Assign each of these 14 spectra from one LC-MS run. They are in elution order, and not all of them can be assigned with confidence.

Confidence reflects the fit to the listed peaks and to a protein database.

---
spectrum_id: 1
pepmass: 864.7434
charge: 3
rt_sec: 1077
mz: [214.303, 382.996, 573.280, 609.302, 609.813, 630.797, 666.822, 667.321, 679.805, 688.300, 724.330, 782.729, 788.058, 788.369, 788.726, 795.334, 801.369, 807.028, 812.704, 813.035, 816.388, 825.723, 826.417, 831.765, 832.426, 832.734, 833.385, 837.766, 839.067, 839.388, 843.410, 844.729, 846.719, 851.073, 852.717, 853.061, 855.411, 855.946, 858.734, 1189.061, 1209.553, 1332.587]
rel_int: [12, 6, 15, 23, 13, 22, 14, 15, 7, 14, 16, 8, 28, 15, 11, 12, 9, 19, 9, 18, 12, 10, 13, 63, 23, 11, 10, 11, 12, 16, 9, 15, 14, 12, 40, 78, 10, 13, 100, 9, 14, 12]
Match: AERIAYQRNDDDEEEAARERR, probability 90%
Modified residues: none | Monoisotopic mass: 2591.2073 Da | Cleavages seen: 5 of 20 | Species: Homo sapiens | Neutral mass: 2591.208 Da
Interpreted peaks: 573.28: y9 2+, 609.30: b10 2+, 630.80: y10 2+, 666.82: b11 2+, 667.32: b11 2+ isotope, 679.81: y11-NH3 2+, 688.30: y11 2+, 724.33: b12 2+, 832.43: b7, 858.73: parent-H2O 3+, 1209.55: b20 2+

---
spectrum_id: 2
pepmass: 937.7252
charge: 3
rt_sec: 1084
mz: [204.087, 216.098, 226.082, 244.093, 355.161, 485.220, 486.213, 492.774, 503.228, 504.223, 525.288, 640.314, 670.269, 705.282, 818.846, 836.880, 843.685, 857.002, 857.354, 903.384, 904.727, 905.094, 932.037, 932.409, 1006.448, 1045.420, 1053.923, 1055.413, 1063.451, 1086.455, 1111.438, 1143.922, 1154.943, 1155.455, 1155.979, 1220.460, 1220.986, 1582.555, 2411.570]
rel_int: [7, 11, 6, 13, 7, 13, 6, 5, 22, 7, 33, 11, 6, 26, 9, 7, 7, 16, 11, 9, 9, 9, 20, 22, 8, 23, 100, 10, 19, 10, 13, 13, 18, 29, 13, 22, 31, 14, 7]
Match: NEKMSDPNMEANSHYGHNDDVRNH, probability 90%
Modified residues: none | Monoisotopic mass: 2810.1521 Da | Cleavages seen: 8 of 23 | Species: Homo sapiens | Neutral mass: 2810.154 Da
Interpreted peaks: 216.10: a2, 226.08: b2-H2O, 244.09: b2, 355.16: b3-NH3, 485.22: b4-H2O, 503.23: b4, 525.29: y4, 640.31: y5, 705.28: b6, 932.04: parent-NH3 3+, 1006.45: y8, 1045.42: y18-NH3 2+, 1053.92: y18 2+, 1063.45: y9, 1111.44: y19 2+, 1143.92: b20 2+

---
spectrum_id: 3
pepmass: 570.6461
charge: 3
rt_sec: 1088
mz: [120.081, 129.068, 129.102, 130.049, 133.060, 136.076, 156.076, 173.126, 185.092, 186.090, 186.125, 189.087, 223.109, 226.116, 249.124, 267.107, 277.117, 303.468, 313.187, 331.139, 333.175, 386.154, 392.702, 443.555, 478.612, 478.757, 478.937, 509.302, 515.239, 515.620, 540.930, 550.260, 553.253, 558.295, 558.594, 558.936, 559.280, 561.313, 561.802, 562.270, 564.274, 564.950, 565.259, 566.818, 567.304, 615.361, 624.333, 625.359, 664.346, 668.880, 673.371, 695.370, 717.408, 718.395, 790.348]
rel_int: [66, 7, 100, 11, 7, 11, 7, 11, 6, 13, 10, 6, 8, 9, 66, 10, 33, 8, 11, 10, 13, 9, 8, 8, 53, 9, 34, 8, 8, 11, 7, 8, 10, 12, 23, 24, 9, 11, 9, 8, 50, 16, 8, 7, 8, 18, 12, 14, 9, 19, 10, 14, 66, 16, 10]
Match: FEPSKGAIGKAYKKDA, probability 90%
Modified residues: none | Monoisotopic mass: 1708.9148 Da | Cleavages seen: 7 of 15 | Species: Homo sapiens | Neutral mass: 1708.916 Da
Interpreted peaks: 120.08: imm(F), 136.08: imm(Y), 249.12: a2, 277.12: b2, 313.19: internal PSK, 333.18: y3, 561.31: y11 2+, 624.33: y5, 625.36: y12 2+, 668.88: y13 2+, 695.37: y6, 717.41: y14 2+

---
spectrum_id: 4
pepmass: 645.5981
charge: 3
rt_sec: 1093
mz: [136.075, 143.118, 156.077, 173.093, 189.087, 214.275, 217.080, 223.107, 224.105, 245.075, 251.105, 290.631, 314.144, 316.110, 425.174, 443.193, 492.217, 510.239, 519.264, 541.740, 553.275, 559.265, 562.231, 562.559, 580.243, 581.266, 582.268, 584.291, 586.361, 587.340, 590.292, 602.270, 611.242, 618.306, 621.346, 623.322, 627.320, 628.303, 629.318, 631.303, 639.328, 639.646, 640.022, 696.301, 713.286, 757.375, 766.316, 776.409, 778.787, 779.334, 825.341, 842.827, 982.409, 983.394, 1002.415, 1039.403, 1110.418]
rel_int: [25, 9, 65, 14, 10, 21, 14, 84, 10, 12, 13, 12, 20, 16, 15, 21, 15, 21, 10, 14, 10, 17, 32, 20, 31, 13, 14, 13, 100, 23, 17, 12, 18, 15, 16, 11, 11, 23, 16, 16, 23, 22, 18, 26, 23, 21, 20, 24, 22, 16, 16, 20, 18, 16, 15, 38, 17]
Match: SYKMADEAGSEADHEGTH, probability 99%
Modified residues: none | Monoisotopic mass: 1933.7748 Da | Cleavages seen: 12 of 17 | Species: Homo sapiens | Neutral mass: 1933.772 Da
Interpreted peaks: 136.08: imm(Y), 156.08: y1, 189.09: internal SE-CO, 217.08: internal SE, 223.11: a2, 245.08: internal DE, 251.11: b2, 290.63: y5 2+, 314.14: y3, 425.17: y4-H2O, 443.19: y4, 510.24: b4, 562.23: y5-H2O, 580.24: y5, 581.27: b5, 611.24: y12-H2O 2+, 696.30: b6, 713.29: y14 2+, 766.32: y7, 778.79: y15 2+, 825.34: b7, 1039.40: y10

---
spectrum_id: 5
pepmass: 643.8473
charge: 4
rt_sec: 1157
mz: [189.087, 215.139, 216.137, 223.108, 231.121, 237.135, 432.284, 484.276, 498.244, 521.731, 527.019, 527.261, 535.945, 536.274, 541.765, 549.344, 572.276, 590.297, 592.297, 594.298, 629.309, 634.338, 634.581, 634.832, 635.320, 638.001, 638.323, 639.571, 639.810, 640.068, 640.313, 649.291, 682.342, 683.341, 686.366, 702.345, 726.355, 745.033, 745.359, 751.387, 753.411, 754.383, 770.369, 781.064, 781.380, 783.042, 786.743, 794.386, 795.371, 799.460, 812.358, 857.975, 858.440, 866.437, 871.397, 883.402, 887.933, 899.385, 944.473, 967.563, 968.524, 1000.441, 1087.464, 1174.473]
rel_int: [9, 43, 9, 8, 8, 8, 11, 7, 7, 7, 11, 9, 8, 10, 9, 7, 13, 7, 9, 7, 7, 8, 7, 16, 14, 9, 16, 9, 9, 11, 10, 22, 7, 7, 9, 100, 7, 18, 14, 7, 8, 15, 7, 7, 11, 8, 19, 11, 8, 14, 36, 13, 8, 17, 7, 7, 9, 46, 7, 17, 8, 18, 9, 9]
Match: ALKHVSDDMKTHKNPALKAQSGPV, probability 90%
Modified residues: none | Monoisotopic mass: 2571.3591 Da | Cleavages seen: 6 of 23 | Species: Homo sapiens | Neutral mass: 2571.360 Da
Interpreted peaks: 215.14: y2, 484.28: y10 2+, 535.95: b14 3+, 549.34: b5, 682.34: b12 2+, 786.74: b22 3+, 799.46: y8, 866.44: b8, 967.56: y10

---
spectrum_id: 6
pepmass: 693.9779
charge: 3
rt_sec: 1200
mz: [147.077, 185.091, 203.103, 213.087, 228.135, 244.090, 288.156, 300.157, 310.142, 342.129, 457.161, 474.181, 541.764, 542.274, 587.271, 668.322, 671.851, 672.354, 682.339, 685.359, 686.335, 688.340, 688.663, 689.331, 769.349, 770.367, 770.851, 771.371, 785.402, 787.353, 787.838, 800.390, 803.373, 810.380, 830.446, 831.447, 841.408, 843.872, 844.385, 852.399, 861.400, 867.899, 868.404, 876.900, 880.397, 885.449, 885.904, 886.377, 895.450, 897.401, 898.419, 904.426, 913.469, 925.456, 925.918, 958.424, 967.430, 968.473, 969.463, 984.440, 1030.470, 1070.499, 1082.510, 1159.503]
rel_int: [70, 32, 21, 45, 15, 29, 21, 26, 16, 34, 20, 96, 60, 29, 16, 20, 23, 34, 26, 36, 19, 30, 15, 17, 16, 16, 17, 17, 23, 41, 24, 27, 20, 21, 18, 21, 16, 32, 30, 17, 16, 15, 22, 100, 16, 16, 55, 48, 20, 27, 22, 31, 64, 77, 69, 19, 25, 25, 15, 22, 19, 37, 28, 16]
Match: ETYLSRGDSSSSQRTDYQ, probability 90%
Modified residues: none | Monoisotopic mass: 2078.9141 Da | Cleavages seen: 7 of 17 | Species: Homo sapiens | Neutral mass: 2078.912 Da
Interpreted peaks: 147.08: y1, 203.10: a2, 213.09: b2-H2O, 310.14: y2, 769.35: b14-NH3 2+, 787.35: y14 2+, 810.38: y6, 843.87: y15 2+, 876.90: b16-H2O 2+, 880.40: y7-NH3, 885.90: b16 2+, 897.40: y7, 904.43: b8-H2O, 958.42: b17-H2O 2+, 967.43: b17 2+, 984.44: y8

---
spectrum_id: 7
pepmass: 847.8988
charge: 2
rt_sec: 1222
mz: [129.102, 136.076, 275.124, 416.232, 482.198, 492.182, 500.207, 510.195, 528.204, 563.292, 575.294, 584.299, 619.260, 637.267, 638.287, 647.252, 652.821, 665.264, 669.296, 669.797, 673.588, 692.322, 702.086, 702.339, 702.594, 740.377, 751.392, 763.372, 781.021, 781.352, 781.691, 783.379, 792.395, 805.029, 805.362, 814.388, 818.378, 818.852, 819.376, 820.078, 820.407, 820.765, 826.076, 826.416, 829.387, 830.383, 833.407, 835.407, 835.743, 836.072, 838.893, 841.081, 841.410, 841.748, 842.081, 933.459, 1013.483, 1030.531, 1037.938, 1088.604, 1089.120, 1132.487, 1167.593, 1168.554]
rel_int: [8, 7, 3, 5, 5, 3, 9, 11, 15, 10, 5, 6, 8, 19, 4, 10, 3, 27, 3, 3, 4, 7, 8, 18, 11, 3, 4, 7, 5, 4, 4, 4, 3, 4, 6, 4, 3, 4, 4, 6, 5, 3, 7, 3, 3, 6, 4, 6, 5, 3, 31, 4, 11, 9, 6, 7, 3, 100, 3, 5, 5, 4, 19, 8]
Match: ESSSHHPGIAEFPSRG, probability 90%
Modified residues: none | Monoisotopic mass: 1693.7808 Da | Cleavages seen: 7 of 15 | Species: Homo sapiens | Neutral mass: 1693.783 Da
Interpreted peaks: 275.12: internal HH, 416.23: y4, 500.21: a5, 510.20: b5-H2O, 528.20: b5, 563.29: y5, 575.29: y11-H2O 2+, 584.30: y11 2+, 637.27: a6, 647.25: b6-H2O, 652.82: y12 2+, 665.26: b6, 763.37: y7, 783.38: y15 2+, 838.89: parent-H2O 2+, 1030.53: y10, 1132.49: b11, 1167.59: y11

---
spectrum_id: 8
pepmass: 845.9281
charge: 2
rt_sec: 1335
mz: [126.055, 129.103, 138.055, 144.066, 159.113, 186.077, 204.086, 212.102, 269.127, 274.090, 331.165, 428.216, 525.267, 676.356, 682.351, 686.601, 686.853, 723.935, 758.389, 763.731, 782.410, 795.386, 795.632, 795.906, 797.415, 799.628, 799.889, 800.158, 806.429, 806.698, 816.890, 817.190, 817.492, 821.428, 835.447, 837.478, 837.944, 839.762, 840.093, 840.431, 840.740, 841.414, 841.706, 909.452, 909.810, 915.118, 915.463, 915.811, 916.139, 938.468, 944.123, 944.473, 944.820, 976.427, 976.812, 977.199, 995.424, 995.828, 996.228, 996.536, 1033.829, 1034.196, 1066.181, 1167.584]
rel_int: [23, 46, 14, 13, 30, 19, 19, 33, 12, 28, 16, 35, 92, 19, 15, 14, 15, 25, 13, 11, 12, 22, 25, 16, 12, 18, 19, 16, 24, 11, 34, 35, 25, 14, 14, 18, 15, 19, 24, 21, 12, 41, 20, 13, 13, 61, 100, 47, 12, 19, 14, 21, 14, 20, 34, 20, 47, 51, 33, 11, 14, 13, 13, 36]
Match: CGPGSPPVLTPGSLPPSQ, probability 60%
Neutral mass: 1689.842 Da
Interpreted peaks: 331.17: y3, 428.22: y4, 782.41: y8, 909.45: b10, 996.54: y10

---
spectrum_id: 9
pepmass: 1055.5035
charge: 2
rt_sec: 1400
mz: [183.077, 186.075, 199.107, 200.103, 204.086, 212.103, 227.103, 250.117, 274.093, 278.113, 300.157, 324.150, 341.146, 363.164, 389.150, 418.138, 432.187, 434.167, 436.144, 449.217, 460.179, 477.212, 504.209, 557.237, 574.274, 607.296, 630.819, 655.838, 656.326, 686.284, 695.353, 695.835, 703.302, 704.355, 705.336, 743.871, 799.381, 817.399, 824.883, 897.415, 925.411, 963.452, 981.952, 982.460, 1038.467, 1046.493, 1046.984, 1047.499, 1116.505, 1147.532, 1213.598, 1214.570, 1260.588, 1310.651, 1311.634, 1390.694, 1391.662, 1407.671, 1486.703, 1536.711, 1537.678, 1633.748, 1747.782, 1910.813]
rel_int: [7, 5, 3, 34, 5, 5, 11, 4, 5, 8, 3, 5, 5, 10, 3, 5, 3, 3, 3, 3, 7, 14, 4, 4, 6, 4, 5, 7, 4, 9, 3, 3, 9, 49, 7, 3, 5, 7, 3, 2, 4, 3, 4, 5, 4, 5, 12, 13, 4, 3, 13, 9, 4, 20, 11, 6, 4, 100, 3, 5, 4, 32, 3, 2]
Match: AQYNPEPPPPRTHYSNIE, probability 90%
Modified residues: none | Monoisotopic mass: 2108.9916 Da | Cleavages seen: 7 of 17 | Species: Homo sapiens | Neutral mass: 2108.992 Da
Interpreted peaks: 183.08: b2-NH3, 199.11: internal PE-CO, 200.10: b2, 212.10: internal NP, 227.10: internal PE, 250.12: internal YN-CO, 278.11: internal YN, 341.15: internal NPE, 363.16: b3, 449.22: a4, 460.18: b4-NH3, 477.21: b4, 504.21: internal YNPE, 557.24: b5-NH3, 607.30: y10 2+, 655.84: y11 2+, 686.28: b6-NH3, 695.35: y12-H2O 2+, 695.84: y12-NH3 2+, 703.30: b6, 704.36: y12 2+, 817.40: y14 2+, 824.88: b14 2+, 897.42: b8, 1046.49: parent-H2O 2+, 1046.98: parent-NH3 2+, 1213.60: y10, 1310.65: y11, 1390.69: y12-NH3

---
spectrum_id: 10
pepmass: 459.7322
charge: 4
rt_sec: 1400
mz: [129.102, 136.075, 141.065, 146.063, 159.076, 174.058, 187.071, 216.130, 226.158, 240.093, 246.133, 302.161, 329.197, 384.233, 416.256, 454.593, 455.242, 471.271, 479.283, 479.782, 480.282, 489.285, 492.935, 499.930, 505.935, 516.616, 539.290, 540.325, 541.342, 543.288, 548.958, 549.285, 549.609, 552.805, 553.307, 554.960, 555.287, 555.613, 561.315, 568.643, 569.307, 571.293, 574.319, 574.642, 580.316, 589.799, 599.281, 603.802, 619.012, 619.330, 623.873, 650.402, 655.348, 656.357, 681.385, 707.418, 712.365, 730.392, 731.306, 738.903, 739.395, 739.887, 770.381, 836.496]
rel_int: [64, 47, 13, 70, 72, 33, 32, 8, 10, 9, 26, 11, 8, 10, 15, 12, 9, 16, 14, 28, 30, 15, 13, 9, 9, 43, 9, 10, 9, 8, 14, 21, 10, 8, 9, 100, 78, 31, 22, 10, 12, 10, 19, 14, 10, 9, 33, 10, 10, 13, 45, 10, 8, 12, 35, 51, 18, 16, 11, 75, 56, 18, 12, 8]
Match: [+42.0106]-MDADDSRAPKGSLRKF, probability 90%
Modified residues: acetylation on the N-terminus | Monoisotopic mass: 1834.8996 Da | Cleavages seen: 7 of 15 | Species: Homo sapiens | Neutral mass: 1834.900 Da
Interpreted peaks: 146.06: a1, 174.06: b1, 416.26: y11 3+, 454.59: y12 3+, 492.94: y13 3+, 516.62: y14 3+, 554.96: y15 3+, 623.87: y11 2+, 650.40: y5, 681.39: y12 2+, 707.42: y6, 730.39: y13-NH3 2+, 738.90: y13 2+

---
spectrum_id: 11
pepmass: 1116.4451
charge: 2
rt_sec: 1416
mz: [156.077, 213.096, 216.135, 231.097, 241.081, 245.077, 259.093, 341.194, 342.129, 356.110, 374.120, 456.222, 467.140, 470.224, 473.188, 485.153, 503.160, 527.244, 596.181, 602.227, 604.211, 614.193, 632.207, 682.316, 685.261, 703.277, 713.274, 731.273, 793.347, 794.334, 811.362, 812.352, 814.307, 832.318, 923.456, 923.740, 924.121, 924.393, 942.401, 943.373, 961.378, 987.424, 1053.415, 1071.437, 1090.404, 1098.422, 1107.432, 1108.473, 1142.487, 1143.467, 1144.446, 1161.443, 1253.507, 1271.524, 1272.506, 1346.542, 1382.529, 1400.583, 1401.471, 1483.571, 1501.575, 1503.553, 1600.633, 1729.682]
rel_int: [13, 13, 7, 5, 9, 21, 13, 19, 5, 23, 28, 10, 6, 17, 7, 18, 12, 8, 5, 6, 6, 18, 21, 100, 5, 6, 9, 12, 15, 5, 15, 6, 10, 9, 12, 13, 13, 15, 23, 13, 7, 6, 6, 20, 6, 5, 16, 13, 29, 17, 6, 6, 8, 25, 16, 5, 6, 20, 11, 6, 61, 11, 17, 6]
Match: EEDEEVTEEAEMEPEDKGH, probability 99%
Modified residues: none | Monoisotopic mass: 2230.8696 Da | Cleavages seen: 16 of 18 | Species: Homo sapiens | Neutral mass: 2230.876 Da
Interpreted peaks: 156.08: y1, 213.10: y2, 231.10: a2, 241.08: b2-H2O, 245.08: internal ED, 259.09: b2, 341.19: y3, 342.13: internal PED, 356.11: b3-H2O, 374.12: b3, 456.22: y4, 470.22: internal PEDK, 473.19: internal DEEV, 485.15: b4-H2O, 503.16: b4, 527.24: internal PEDKG, 604.21: a5, 614.19: b5-H2O, 632.21: b5, 682.32: y6, 703.28: a6, 713.27: b6-H2O, 731.27: b6, 793.35: y7-H2O, 794.33: y7-NH3, 811.36: y7, 814.31: b7-H2O, 832.32: b7, 924.39: y8-H2O, 942.40: y8, 961.38: b8, 1071.44: y9, 1090.40: b9, 1107.43: parent-H2O 2+, 1142.49: y10, 1161.44: b10, 1253.51: y11-H2O, 1271.52: y11, 1400.58: y12

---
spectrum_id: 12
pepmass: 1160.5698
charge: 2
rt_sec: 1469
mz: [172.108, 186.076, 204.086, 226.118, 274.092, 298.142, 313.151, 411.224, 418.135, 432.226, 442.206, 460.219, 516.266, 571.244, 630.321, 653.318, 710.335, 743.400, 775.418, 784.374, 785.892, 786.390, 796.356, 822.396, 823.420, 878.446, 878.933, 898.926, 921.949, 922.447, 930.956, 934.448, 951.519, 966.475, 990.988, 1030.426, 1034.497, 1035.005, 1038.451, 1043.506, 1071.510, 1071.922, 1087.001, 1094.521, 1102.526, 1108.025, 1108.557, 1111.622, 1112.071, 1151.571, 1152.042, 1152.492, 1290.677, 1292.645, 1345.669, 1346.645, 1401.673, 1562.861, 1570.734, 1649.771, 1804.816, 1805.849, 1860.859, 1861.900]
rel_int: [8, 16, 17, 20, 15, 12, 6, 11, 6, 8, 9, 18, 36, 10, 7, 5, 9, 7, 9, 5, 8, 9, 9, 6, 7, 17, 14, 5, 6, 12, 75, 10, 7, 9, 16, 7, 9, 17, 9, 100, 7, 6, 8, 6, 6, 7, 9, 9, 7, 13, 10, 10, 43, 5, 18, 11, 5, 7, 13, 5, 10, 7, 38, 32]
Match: FSPGAPGGSGSQPNQKLGHPEALS, probability 90%
Modified residues: none | Monoisotopic mass: 2319.1244 Da | Cleavages seen: 10 of 23 | Species: Homo sapiens | Neutral mass: 2319.125 Da
Interpreted peaks: 226.12: internal QP, 313.15: internal SQP, 411.22: internal PEAL, 442.21: b5-H2O, 460.22: b5, 516.27: y5, 653.32: y6, 710.34: y7, 823.42: y8, 921.95: y19-H2O 2+, 922.45: y19-NH3 2+, 930.96: y19 2+, 951.52: y9, 966.48: y20 2+, 1034.50: y22-H2O 2+, 1035.01: y22-NH3 2+, 1043.51: y22 2+, 1108.03: b23 2+, 1151.57: parent-H2O 2+, 1152.04: parent-NH3 2+, 1290.68: y12, 1649.77: b18-H2O

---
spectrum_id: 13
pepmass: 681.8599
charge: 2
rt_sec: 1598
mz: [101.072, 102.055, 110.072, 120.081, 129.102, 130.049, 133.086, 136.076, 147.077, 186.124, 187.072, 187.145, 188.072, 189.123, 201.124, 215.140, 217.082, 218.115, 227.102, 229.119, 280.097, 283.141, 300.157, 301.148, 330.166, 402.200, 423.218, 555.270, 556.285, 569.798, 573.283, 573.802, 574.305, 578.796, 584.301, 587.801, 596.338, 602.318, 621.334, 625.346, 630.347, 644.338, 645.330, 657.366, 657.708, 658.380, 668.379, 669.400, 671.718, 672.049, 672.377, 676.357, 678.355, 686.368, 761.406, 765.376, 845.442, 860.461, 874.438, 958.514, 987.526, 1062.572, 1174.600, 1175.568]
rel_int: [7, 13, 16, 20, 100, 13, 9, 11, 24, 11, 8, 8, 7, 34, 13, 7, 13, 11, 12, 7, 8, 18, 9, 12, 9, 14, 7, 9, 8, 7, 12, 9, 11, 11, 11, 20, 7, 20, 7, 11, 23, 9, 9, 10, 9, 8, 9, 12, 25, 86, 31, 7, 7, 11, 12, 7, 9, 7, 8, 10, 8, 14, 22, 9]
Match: DGKTTVKDLSELG, probability 99%
Modified residues: none | Monoisotopic mass: 1361.7038 Da | Cleavages seen: 8 of 12 | Species: Homo sapiens | Neutral mass: 1361.705 Da
Interpreted peaks: 102.06: imm(E), 189.12: y2, 283.14: b3-H2O, 300.16: y3-H2O, 301.15: b3, 330.17: internal LSE, 402.20: b4, 423.22: b8 2+, 578.80: b11-H2O 2+, 584.30: b6-H2O, 587.80: b11 2+, 602.32: b6, 644.34: b12 2+, 761.41: y7, 845.44: b8, 860.46: y8, 958.51: b9, 1062.57: y10, 1174.60: b11

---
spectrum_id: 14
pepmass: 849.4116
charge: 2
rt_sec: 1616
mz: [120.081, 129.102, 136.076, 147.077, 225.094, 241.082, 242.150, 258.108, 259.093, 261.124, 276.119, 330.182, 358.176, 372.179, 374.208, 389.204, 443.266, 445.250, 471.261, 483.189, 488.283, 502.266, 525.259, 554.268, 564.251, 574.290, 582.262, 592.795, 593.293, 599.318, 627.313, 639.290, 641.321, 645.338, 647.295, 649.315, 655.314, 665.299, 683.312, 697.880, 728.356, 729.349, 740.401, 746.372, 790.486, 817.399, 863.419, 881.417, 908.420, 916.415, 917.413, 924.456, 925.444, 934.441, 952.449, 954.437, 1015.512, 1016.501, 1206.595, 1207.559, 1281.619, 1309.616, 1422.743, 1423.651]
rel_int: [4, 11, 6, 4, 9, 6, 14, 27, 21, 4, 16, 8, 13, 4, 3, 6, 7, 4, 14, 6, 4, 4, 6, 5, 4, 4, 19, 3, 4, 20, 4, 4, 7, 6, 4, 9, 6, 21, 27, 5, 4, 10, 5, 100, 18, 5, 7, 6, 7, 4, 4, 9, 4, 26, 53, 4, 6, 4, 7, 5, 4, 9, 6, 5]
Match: SHSGNVTPTAPPYLQE, probability 99%
Modified residues: none | Monoisotopic mass: 1696.8057 Da | Cleavages seen: 9 of 15 | Species: Homo sapiens | Neutral mass: 1696.809 Da
Interpreted peaks: 136.08: imm(Y), 225.09: b2, 242.15: internal LQ, 258.11: y2-H2O, 259.09: y2-NH3, 261.12: internal PY, 276.12: y2, 358.18: internal PPY, 372.18: y3-NH3, 374.21: internal PYL, 389.20: y3, 471.26: internal PPYL, 483.19: b5, 502.27: internal PYLQ, 525.26: b11 2+, 554.27: a6, 564.25: b6-H2O, 582.26: b6, 599.32: internal PPYLQ, 627.31: internal PTAPPY, 649.32: y5, 655.31: b13 2+, 665.30: b7-H2O, 683.31: b7, 728.36: y6-H2O, 729.35: y6-NH3, 746.37: y6, 817.40: y7, 881.42: b9, 924.46: a10, 934.44: b10-H2O, 952.45: b10, 1015.51: y9, 1281.62: a13, 1309.62: b13

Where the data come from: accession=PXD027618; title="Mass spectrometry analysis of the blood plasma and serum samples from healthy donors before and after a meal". The sample was prepared from Homo sapiens. Recorded for this sample: material: blood serum; clinical group: healthy; extract: endogenous peptides (below 10 kDa ultrafiltrate, C18 desalted). The peptides went into the measurement without being digested by a protease. Instrument = Q Exactive HF.